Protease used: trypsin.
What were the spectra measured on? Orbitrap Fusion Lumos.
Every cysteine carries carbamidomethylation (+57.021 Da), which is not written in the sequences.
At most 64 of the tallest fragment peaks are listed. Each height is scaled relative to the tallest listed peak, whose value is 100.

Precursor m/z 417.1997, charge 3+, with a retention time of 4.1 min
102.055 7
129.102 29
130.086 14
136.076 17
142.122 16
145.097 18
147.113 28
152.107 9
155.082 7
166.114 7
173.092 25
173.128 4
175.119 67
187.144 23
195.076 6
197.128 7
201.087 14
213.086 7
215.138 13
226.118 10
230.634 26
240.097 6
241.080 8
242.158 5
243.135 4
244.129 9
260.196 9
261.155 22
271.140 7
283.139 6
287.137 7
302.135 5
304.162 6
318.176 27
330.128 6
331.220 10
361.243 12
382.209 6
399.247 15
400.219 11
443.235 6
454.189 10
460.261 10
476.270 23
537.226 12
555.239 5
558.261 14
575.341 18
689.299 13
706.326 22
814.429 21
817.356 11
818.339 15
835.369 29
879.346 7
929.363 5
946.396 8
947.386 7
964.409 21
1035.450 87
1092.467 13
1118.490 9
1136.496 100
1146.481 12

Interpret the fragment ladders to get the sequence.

Since the precursor at m/z 417.1997 has charge 3+, its neutral mass is 1248.577 Da.

y ions: C-terminus first, starting mass water plus a proton (19.018):
y1 175.119: +156.101 = R
y2 331.220: +156.101 = R
y3 460.261: +129.041 = E
y5 706.326: +246.065 = a mass that would fit D + M
y6 835.369: +129.043 = E
y7 964.409: +129.040 = E
y8 1035.450: +71.041 = A
y9 1136.496: +101.046 = T
Delta mass, final y ion to intact peptide (MH+): 113.09 = L/I

Reading, N- to C-terminus: LTAEE[gap 246.065]ERR (unresolved stretches are given as masses). Any L could be I.

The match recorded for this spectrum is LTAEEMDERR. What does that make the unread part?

246.065: MD, 246.067 by calculation
The peptide's calculated mass is 1248.577 Da.

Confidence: confident
What each peak is: 175.119 = y1 | 331.220 = y2 | 166.114 = y2(2+) | 460.261 = y3 | 230.634 = y3(2+) | 706.326 = y5 | 835.369 = y6 | 964.409 = y7 | 1035.450 = y8 | 1136.496 = y9 | 215.138 = b2 | 443.235 = y3-NH3 | 558.261 = y4-NH3 | 689.299 = y5-NH3 | 817.356 = y6-H2O | 818.339 = y6-NH3 | 946.396 = y7-H2O | 947.386 = y7-NH3 | 1118.490 = y9-H2O | 197.128 = b2-H2O | 187.144 = a2 | 145.097 = internal TA-CO | 155.082 = internal TA-H2O | 173.092 = internal TA | 201.087 = internal AE | 302.135 = internal TAE | 330.128 = internal AEE | 102.055 = imm(E)